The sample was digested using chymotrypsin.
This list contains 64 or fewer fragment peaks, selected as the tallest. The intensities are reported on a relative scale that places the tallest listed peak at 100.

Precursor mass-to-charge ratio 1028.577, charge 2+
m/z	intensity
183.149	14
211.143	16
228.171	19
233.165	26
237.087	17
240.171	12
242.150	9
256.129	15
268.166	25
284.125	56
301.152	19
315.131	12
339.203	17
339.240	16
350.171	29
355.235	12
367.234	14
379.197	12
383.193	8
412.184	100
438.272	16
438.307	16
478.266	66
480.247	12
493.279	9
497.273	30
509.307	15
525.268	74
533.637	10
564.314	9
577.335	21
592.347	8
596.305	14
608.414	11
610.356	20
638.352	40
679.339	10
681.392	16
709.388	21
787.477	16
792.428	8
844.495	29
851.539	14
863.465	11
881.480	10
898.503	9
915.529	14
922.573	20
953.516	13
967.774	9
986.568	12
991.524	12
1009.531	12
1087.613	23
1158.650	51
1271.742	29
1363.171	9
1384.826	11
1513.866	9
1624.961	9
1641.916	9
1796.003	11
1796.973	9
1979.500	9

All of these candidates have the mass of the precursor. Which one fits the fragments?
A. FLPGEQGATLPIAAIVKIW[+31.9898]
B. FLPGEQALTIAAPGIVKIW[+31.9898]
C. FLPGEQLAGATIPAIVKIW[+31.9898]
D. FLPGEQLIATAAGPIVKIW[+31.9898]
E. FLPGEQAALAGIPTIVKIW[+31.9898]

Select D (FLPGEQLIATAAGPIVKIW[+31.9898]). Matching b and y ions: 8 for A, 11 for B, 9 for C, 15 for D and 8 for E.

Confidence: 0.90
Marked peaks: int. PGEQ at 412.184, int. PGEQL at 525.268, y3 at 478.266, int. PGE at 284.125, y11 at 1158.650, int. PGEQLI at 638.352, y7 at 844.495, y12 at 1271.742, y2 at 350.171, a2 at 233.165, int. LPG at 268.166, y10 at 1087.613, y4 at 577.335, int. TAAG at 301.152, y1 at 237.087, int. AGPI at 339.203, int. PIVK at 438.307, y6 at 787.477, y8 at 915.529, int. GPIV at 367.234, int. GEQ at 315.131, int. QLI at 355.235, y9 at 986.568, y17 at 1796.003, y13 at 1384.826, b8-NH3 at 881.480, b8 at 898.503, y15 at 1641.916